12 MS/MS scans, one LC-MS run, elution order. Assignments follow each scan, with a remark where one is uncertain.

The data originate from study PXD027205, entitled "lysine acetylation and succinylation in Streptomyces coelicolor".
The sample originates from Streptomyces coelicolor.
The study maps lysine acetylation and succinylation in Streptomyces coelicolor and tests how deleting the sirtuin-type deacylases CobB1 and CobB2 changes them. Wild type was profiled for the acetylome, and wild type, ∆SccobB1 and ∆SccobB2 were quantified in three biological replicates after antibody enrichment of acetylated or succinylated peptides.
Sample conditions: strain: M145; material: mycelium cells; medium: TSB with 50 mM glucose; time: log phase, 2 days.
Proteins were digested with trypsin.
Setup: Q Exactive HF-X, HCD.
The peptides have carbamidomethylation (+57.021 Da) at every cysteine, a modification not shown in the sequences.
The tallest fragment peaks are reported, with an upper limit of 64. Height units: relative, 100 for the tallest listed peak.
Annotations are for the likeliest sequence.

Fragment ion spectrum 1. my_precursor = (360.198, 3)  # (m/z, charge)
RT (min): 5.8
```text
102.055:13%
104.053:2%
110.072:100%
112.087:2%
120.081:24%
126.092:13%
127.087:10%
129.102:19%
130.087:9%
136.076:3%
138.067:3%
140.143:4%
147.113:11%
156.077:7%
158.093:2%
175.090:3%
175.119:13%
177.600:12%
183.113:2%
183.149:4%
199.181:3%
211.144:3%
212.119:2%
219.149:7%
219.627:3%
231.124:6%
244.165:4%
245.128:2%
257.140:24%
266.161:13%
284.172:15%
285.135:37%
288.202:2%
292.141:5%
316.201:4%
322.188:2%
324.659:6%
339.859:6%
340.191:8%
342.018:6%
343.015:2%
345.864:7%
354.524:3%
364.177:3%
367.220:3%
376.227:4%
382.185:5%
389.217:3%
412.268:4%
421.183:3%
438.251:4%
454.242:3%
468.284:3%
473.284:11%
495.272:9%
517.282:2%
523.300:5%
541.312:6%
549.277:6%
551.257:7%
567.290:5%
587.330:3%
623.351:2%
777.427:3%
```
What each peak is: no ion series assigned
Proposed sequence: unknown

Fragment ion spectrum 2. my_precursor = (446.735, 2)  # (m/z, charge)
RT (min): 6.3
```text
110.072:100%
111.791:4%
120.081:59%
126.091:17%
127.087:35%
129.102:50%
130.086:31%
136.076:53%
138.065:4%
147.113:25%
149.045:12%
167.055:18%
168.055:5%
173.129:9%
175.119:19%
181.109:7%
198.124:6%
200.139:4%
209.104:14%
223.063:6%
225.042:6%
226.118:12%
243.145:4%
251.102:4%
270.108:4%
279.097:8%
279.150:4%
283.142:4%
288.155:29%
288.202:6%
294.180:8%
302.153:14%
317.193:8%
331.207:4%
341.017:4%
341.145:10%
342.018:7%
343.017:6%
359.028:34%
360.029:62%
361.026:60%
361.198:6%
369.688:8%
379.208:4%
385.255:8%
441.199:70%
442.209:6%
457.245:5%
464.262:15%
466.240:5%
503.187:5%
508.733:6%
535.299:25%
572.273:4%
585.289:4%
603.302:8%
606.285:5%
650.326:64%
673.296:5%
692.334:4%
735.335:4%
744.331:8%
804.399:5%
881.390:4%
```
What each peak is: [(175.119, "y(1)"), (317.193, "y(3)"), (464.262, "y(4)"), (535.299, "y(5)"), (650.326, "y(6)"), (120.081, "Imm-F"), (126.091, "Imm-K(ac)-NH3")]
Proposed sequence: AK(+42.01)DAFAAR picked at isotope +1 [90%]
Bond coverage: 5 of 7; Source protein: Dihydrolipoamide acetyltransferase component of pyruvate dehydrogenase complex (sucB, Q9S2Q5); Order taken from the database: A1-K2

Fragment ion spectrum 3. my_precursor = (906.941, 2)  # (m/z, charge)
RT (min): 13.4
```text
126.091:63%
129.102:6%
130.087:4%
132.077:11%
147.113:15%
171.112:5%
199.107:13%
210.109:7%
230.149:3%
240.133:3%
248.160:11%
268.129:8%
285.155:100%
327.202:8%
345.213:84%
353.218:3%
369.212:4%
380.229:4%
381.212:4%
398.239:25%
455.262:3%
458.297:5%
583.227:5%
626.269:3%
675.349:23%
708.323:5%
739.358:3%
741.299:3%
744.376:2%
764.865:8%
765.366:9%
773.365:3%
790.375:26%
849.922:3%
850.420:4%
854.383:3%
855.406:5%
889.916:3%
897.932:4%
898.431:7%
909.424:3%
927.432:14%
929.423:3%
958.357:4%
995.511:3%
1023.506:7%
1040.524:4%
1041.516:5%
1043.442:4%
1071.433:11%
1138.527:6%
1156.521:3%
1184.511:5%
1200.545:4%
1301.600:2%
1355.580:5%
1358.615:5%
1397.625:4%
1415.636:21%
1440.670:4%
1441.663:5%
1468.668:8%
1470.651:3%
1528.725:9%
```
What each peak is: [(147.113, "y(1)"), (248.160, "y(2)"), (345.213, "y(3)"), (458.297, "y(4)"), (675.349, "y(6)"), (790.375, "y(7)"), (927.432, "y(8)"), (1040.524, "y(9)"), (1200.545, "y(10)"), (1301.600, "y(11)"), (1358.615, "y(12)"), (1415.636, "y(13)"), (708.323, "y(13)²⁺"), (1528.725, "y(14)"), (764.865, "y(14)²⁺"), (849.922, "y(15)²⁺"), (285.155, "b(2)"), (398.239, "b(3)"), (455.262, "b(4)"), (773.365, "b(7)"), (1023.506, "b(9)"), (1138.527, "b(10)"), (1355.580, "b(12)"), (1468.668, "b(13)"), (129.102, "y(1)-H2O"), (130.087, "y(1)-NH3"), (230.149, "y(2)-H2O"), (327.202, "y(3)-H2O"), (909.424, "y(8)-H2O"), (1397.625, "y(13)-H2O"), (268.129, "b(2)-NH3"), (380.229, "b(3)-H2O"), (381.212, "b(3)-NH3"), (995.511, "a(9)"), (1440.670, "a(13)"), (897.932, "precursor-H2O²⁺"), (898.431, "precursor-NH3²⁺"), (171.112, "int. LG"), (199.107, "int. PT"), (126.091, "Imm-K(ac)-NH3"), (765.366, "y(14)²⁺ isotope"), (850.420, "y(15)²⁺ isotope"), (1441.663, "a(13) isotope")]
Proposed sequence: NK(+42.01)LGGTCLHN(+0.98)GCIPTK [90%]
Bond coverage: 14 of 15; Source protein: Dihydrolipoyl dehydrogenase (pdhL, Q9S2Q6); Order taken from the database: G11-C12

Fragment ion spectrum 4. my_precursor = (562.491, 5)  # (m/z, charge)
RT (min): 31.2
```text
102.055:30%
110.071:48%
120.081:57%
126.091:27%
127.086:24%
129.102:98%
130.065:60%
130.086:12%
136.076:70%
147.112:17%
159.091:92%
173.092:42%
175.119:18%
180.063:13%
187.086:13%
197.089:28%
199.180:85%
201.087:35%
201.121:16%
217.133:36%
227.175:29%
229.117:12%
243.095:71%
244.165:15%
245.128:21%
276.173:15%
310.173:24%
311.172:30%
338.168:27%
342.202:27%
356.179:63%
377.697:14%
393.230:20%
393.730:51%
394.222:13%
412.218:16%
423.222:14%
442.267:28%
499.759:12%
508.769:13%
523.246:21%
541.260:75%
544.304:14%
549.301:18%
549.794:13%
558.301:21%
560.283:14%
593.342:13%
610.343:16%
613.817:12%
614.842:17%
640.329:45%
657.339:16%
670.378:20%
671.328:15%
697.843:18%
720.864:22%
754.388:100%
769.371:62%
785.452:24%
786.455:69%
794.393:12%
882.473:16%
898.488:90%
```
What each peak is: [(147.112, "y(1)"), (423.222, "y(3)"), (560.283, "y(4)"), (657.339, "y(5)"), (754.388, "y(6)"), (377.697, "y(6)²⁺"), (882.473, "y(7)"), (697.843, "y(11)²⁺"), (201.087, "b(2)"), (508.769, "b(9)²⁺"), (558.301, "b(10)²⁺"), (614.842, "b(11)²⁺"), (129.102, "y(1)-H2O"), (130.086, "y(1)-NH3"), (499.759, "b(9)-H2O²⁺"), (549.301, "b(10)-H2O²⁺"), (549.794, "b(10)-NH3²⁺"), (173.092, "a(2)"), (102.055, "Imm-E"), (110.071, "Imm-H"), (120.081, "Imm-F"), (136.076, "Imm-Y"), (159.091, "Imm-W")]
Proposed sequence: AELAK(+43.01)HHVSVLWSDYFKPPHFEK [75%]

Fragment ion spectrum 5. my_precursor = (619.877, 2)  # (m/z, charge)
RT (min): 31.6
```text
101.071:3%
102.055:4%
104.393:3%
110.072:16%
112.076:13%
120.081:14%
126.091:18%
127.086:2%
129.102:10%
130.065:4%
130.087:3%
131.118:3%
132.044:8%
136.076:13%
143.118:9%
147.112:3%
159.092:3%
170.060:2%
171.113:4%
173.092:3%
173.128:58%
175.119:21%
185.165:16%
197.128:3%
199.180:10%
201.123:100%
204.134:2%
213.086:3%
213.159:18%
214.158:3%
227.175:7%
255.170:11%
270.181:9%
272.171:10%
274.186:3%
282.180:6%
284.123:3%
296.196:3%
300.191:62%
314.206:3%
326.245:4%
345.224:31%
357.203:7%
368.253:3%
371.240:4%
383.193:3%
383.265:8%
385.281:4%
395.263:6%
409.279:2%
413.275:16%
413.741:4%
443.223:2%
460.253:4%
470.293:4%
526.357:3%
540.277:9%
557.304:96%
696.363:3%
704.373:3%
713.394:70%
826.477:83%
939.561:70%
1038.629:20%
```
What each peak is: [(175.119, "y(1)"), (274.186, "y(2)"), (345.224, "y(3)"), (460.253, "y(4)"), (557.304, "y(5)"), (713.394, "y(6)"), (357.203, "y(6)²⁺"), (826.477, "y(7)"), (413.741, "y(7)²⁺"), (939.561, "y(8)"), (1038.629, "y(9)"), (201.123, "b(2)"), (300.191, "b(3)"), (413.275, "b(4)"), (526.357, "b(5)"), (443.223, "y(4)-NH3"), (540.277, "y(5)-NH3"), (696.363, "y(6)-NH3"), (282.180, "b(3)-H2O"), (395.263, "b(4)-H2O"), (173.128, "a(2)"), (385.281, "a(4)"), (143.118, "int. AV-CO"), (171.113, "int. AV"), (185.165, "int. LV-CO"), (199.180, "int. LL-CO"), (213.086, "int. PD"), (213.159, "int. LV"), (227.175, "int. LL"), (270.181, "int. LK(+27.99)"), (284.123, "int. PDA"), (326.245, "int. LVL"), (383.193, "int. PDAV"), (383.265, "int. LLK(+27.99)")]
Proposed sequence: SLVLLK(+27.99)PDAVR [90%]
Bond coverage: 9 of 10; Source protein: Nucleoside diphosphate kinase (ndk, P50589); Order taken from the database: S1-L2

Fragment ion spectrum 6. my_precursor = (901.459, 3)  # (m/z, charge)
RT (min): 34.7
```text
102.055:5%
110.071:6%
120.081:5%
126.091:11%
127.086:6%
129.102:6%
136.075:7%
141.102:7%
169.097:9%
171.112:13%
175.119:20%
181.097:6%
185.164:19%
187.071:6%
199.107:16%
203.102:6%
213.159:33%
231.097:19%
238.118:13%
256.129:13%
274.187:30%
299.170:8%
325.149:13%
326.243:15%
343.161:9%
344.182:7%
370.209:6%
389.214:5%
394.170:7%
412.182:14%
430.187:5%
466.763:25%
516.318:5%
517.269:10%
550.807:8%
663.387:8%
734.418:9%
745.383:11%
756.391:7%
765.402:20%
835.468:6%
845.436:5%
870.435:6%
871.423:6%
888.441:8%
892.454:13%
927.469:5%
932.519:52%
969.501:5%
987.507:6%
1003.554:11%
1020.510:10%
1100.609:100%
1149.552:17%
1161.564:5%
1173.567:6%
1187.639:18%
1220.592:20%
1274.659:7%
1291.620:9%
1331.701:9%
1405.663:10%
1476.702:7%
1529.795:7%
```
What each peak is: [(175.119, "y(1)"), (274.187, "y(2)"), (516.318, "y(4)"), (663.387, "y(5)"), (734.418, "y(6)"), (835.468, "y(7)"), (932.519, "y(8)"), (466.763, "y(8)²⁺"), (1003.554, "y(9)"), (1100.609, "y(10)"), (550.807, "y(10)²⁺"), (1187.639, "y(11)"), (1274.659, "y(12)"), (1331.701, "y(13)"), (1529.795, "y(15)"), (765.402, "y(15)²⁺"), (231.097, "b(2)"), (344.182, "b(3)"), (888.441, "b(9)"), (987.507, "b(10)"), (1173.567, "b(12)"), (756.391, "y(15)-H2O²⁺"), (870.435, "b(9)-H2O"), (871.423, "b(9)-NH3"), (969.501, "b(10)-H2O"), (203.102, "a(2)"), (141.102, "int. PA-CO"), (169.097, "int. PA"), (171.112, "int. AV"), (181.097, "int. PT-H2O"), (187.071, "int. GE"), (199.107, "int. PT"), (238.118, "int. PTG-H2O"), (256.129, "int. PTG"), (299.170, "int. GAAV"), (343.161, "int. PTGS"), (102.055, "Imm-E"), (120.081, "Imm-F")]
Proposed sequence: TELSK(+43.01)SGAAVGEPTGSSPAPTAFLEVR [85%]
Bond coverage: 17 of 26; Source protein: Oligopeptide ABC transporter ATP-binding protein (SCO5479, O86574); Order taken from the database: T1-E2, S4-A9, G11-E12, P13-T14, L24-E25

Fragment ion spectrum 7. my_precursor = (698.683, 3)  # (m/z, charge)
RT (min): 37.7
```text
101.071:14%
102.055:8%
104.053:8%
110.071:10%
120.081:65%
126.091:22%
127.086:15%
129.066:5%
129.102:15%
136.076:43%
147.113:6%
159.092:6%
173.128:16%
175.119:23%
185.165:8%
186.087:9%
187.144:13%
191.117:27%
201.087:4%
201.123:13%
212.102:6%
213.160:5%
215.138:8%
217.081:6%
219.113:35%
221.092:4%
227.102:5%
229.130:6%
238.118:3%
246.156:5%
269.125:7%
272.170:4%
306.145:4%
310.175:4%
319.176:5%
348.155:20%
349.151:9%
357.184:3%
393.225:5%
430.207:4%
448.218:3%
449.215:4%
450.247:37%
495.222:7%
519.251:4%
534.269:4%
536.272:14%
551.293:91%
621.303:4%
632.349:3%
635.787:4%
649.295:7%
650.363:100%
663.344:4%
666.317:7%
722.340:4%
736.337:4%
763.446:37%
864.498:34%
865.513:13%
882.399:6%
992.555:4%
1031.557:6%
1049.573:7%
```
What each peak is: [(175.119, "y(1)"), (246.156, "y(2)"), (393.225, "y(3)"), (450.247, "y(4)"), (551.293, "y(5)"), (650.363, "y(6)"), (763.446, "y(7)"), (864.498, "y(8)"), (992.555, "y(9)"), (1049.573, "y(10)"), (219.113, "b(2)"), (348.155, "b(3)"), (495.222, "b(4)"), (722.340, "b(12)²⁺"), (229.130, "y(2)-NH3"), (534.269, "y(5)-NH3"), (632.349, "y(6)-H2O"), (1031.557, "y(10)-H2O"), (191.117, "a(2)"), (173.128, "int. VT-CO"), (185.165, "int. LV-CO"), (186.087, "int. GQ"), (187.144, "int. TL-CO"), (201.087, "int. AE"), (201.123, "int. VT"), (213.160, "int. LV"), (215.138, "int. TL"), (217.081, "int. SE"), (221.092, "int. YG"), (306.145, "int. TGF"), (349.151, "int. YGQ"), (101.071, "Imm-Q"), (102.055, "Imm-E"), (120.081, "Imm-F"), (126.091, "Imm-K(ac)-NH3"), (136.076, "Imm-Y")]
Proposed sequence: FAEFK(+42.01)SEYGQTLVTGFAR picked at isotope +1 [99%]
Bond coverage: 13 of 17; Source protein: Acetyl/propionyl CoA carboxylase, beta subunit (accD1, Q9L077); Order taken from the database: F1-A2, K5-Y8

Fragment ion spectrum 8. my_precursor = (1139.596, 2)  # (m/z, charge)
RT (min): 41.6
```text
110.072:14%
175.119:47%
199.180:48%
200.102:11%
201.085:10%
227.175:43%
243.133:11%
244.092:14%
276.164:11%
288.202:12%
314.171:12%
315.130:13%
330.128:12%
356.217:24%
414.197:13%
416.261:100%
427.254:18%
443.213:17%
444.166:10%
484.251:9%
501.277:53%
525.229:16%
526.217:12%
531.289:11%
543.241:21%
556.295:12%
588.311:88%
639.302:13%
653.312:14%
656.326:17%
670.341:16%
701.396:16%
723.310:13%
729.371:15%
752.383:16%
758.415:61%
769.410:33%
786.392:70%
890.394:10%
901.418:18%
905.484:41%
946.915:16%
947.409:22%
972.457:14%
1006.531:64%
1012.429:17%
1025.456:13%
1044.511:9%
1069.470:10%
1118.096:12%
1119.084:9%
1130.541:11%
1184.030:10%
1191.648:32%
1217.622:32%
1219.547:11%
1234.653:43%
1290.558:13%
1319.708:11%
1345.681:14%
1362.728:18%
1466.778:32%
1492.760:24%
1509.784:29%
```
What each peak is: [(175.119, "y(1)"), (288.202, "y(2)"), (416.261, "y(4)"), (531.289, "y(5)"), (588.311, "y(6)"), (701.396, "y(7)"), (758.415, "y(8)"), (905.484, "y(9)"), (1006.531, "y(10)"), (1234.653, "y(12)"), (1509.784, "y(14)"), (227.175, "b(2)"), (356.217, "b(3)"), (427.254, "b(4)"), (556.295, "b(5)"), (670.341, "b(6)"), (769.410, "b(7)"), (1217.622, "y(12)-NH3"), (1345.681, "y(13)-NH3"), (1492.760, "y(14)-NH3"), (653.312, "b(6)-NH3"), (752.383, "b(7)-NH3"), (199.180, "a(2)"), (201.085, "int. EA"), (243.133, "int. IE"), (244.092, "int. EN"), (314.171, "int. IEA"), (315.130, "int. AEN"), (330.128, "int. EAE"), (414.197, "int. AENV"), (443.213, "int. IEAE")]
Proposed sequence: LIEAENVFQGK(+43.01)TFGIGDGALR [90%]
Bond coverage: 16 of 20; Source protein: Phosphoglycerate mutase (SCO4470, Q9F2R9); Order taken from the database: F8-Q9, G10-K11, G18-A19

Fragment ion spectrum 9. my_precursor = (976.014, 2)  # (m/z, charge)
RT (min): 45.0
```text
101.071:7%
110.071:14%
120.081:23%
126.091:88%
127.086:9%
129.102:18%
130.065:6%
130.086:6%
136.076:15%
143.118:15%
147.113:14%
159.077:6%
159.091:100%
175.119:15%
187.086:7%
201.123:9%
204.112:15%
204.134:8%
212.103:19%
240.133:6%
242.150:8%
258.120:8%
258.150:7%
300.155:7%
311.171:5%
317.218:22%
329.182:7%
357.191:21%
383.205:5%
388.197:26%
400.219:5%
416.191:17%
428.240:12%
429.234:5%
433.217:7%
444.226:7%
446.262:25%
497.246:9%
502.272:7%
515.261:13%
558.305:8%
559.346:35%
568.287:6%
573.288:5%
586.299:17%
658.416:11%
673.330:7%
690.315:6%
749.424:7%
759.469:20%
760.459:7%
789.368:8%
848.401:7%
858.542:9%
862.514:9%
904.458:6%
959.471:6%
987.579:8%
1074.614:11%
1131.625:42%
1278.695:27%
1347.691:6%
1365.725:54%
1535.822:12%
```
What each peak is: [(147.113, "y(1)"), (317.218, "y(3)"), (446.262, "y(4)"), (559.346, "y(5)"), (658.416, "y(6)"), (759.469, "y(7)"), (858.542, "y(8)"), (987.579, "y(9)"), (1074.614, "y(10)"), (1131.625, "y(11)"), (1278.695, "y(12)"), (1365.725, "y(13)"), (1535.822, "y(14)"), (159.077, "b(2)"), (416.191, "b(4)"), (586.299, "b(5)"), (673.330, "b(6)"), (129.102, "y(1)-H2O"), (130.086, "y(1)-NH3"), (429.234, "y(4)-NH3"), (212.103, "b(3)-H2O"), (568.287, "b(5)-H2O"), (388.197, "a(4)"), (558.305, "a(5)"), (201.123, "int. VT"), (300.155, "int. IEG"), (357.191, "int. WK(+42.01)"), (444.226, "int. WK(+42.01)S"), (515.261, "int. SAWK(+42.01)"), (120.081, "Imm-F"), (126.091, "Imm-K(ac)-NH3"), (143.118, "Imm-K(ac)"), (159.091, "Imm-W")]
Proposed sequence: ASAWK(+42.01)SFGSEVTVIEGLK [99%]
Bond coverage: 14 of 17; Source protein: Dihydrolipoyl dehydrogenase (pdhL, Q9S2Q6); Order taken from the database: A1-S2, A3-W4, G16-L17

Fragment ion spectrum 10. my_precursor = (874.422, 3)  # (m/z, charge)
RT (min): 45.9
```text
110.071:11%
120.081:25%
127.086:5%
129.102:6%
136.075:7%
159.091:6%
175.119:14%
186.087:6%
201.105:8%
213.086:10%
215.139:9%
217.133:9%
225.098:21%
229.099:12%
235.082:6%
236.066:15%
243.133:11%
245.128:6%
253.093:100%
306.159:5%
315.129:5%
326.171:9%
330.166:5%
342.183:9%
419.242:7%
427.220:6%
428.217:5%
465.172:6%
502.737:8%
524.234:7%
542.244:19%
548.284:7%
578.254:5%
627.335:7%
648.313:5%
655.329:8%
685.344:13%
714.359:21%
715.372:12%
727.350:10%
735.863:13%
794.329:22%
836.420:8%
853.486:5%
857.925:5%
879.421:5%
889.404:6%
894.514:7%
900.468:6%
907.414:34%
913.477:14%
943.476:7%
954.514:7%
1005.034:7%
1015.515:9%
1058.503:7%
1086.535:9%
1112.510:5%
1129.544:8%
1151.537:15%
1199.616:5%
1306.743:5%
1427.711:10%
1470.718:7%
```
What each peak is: [(175.119, "y(1)"), (306.159, "y(2)"), (419.242, "y(3)"), (548.284, "y(4)"), (685.344, "y(5)"), (943.476, "y(7)"), (1058.503, "y(8)"), (1129.544, "y(9)"), (1470.718, "y(12)"), (735.863, "y(12)²⁺"), (857.925, "y(14)²⁺"), (253.093, "b(2)"), (465.172, "b(4)"), (578.254, "b(5)"), (794.329, "b(7)"), (907.414, "b(8)"), (502.737, "b(9)²⁺"), (1151.537, "b(10)"), (1112.510, "y(9)-NH3"), (727.350, "y(12)-NH3²⁺"), (235.082, "b(2)-H2O"), (889.404, "b(8)-H2O"), (225.098, "a(2)"), (879.421, "a(8)"), (201.105, "int. PM-CO"), (213.086, "int. PD"), (215.139, "int. LT"), (217.133, "int. PF-CO"), (229.099, "int. PM"), (243.133, "int. EL"), (245.128, "int. PF"), (326.171, "int. PDL"), (330.166, "int. DLT"), (342.183, "int. PFP"), (427.220, "int. PDLT"), (542.244, "int. PDLTD"), (655.329, "int. PDLTDL"), (110.071, "Imm-H"), (120.081, "Imm-F")]
Proposed sequence: DHPDLTDLPFPMLADSK(+43.01)HELMR [85%]
Bond coverage: 15 of 21; Source protein: Alkyl hydroperoxide reductase C (ahpC, Q9FBP5); Order taken from the database: D1-H2, P3-D4, T6-D7, P11-L13, S16-K17

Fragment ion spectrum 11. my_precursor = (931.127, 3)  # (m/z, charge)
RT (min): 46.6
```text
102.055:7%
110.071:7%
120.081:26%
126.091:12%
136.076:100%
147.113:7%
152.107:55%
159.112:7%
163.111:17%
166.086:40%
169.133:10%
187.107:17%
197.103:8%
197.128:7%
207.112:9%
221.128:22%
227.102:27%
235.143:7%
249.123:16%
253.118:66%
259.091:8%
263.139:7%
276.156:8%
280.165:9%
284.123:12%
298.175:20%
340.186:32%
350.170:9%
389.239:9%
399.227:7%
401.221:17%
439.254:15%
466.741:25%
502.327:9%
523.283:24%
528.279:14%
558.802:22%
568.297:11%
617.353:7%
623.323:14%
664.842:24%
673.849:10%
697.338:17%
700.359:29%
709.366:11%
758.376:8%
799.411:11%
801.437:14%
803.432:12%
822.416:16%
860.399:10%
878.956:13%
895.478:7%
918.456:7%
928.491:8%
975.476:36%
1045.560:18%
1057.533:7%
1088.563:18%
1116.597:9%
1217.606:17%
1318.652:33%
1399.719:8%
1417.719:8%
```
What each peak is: [(166.086, "y(1)"), (253.118, "y(2)"), (801.437, "b(7)"), (401.221, "b(7)²⁺"), (466.741, "b(8)²⁺"), (1045.560, "b(9)"), (523.283, "b(9)²⁺"), (1116.597, "b(10)"), (558.802, "b(10)²⁺"), (623.323, "b(11)²⁺"), (673.849, "b(12)²⁺"), (1417.719, "b(13)"), (709.366, "b(13)²⁺"), (822.416, "b(15)²⁺"), (878.956, "b(16)²⁺"), (928.491, "b(17)²⁺"), (1057.533, "b(19)²⁺"), (664.842, "b(12)-H2O²⁺"), (1399.719, "b(13)-H2O"), (700.359, "b(13)-H2O²⁺"), (159.112, "int. VS-CO"), (187.107, "int. VS"), (227.102, "int. PE"), (235.143, "int. YV-CO"), (259.091, "int. EE"), (263.139, "int. YV"), (340.186, "int. PEI"), (350.170, "int. YVS"), (439.254, "int. PEIV"), (568.297, "int. PEIVE"), (697.338, "int. PEIVEE"), (102.055, "Imm-E"), (110.071, "Imm-H"), (120.081, "Imm-F"), (126.091, "Imm-K(ac)-NH3"), (136.076, "Imm-Y")]
Proposed sequence: GHTVHK(+42.01)VMIAETAPEIVEEYYVSF [99%]
Bond coverage: 13 of 23; Source protein: Succinate--CoA ligase [ADP-forming] subunit beta 1 (sucC1, Q9KY56); Order taken from the database: G1-V7, P14-E15, Y20-V22

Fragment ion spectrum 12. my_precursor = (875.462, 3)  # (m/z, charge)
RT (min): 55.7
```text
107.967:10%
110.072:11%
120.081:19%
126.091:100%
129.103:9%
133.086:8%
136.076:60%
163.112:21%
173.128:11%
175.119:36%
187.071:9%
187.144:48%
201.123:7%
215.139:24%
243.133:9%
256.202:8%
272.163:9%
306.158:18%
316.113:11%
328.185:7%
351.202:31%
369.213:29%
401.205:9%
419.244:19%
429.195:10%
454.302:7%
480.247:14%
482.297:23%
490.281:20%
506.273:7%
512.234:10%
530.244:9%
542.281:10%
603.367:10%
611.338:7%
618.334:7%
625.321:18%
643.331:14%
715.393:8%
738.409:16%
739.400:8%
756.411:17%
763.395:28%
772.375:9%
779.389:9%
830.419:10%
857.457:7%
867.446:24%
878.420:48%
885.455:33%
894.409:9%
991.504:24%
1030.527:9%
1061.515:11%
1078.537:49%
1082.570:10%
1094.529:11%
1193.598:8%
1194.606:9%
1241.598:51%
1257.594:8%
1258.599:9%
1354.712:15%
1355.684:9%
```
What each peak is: [(175.119, "y(1)"), (306.158, "y(2)"), (419.244, "y(3)"), (490.281, "y(4)"), (603.367, "y(5)"), (763.395, "y(6)"), (878.420, "y(7)"), (991.504, "y(8)"), (1078.537, "y(9)"), (1241.598, "y(10)"), (215.139, "b(2)"), (272.163, "b(3)"), (401.205, "b(4)"), (530.244, "b(5)"), (643.331, "b(6)"), (756.411, "b(7)"), (885.455, "b(8)"), (1061.515, "y(9)-NH3"), (512.234, "b(5)-H2O"), (625.321, "b(6)-H2O"), (738.409, "b(7)-H2O"), (867.446, "b(8)-H2O"), (1094.529, "b(19)-NH3²⁺"), (187.144, "a(2)"), (857.457, "a(8)"), (173.128, "int. SL-CO"), (187.071, "int. GE"), (201.123, "int. SL"), (243.133, "int. EL"), (316.113, "int. GEE"), (429.195, "int. LGEE"), (126.091, "Imm-K(ac)-NH3"), (136.076, "Imm-Y")]
Proposed sequence: TLGEELLEP(+15.99)TK(+42.01)IYSLDCLALMR picked at isotope +1 [90%]
Bond coverage: 17 of 21; Source protein: Phosphoribosylformylglycinamidine cyclo-ligase (purM, Q7AKK2); Order taken from the database: T1-L2, P9-I12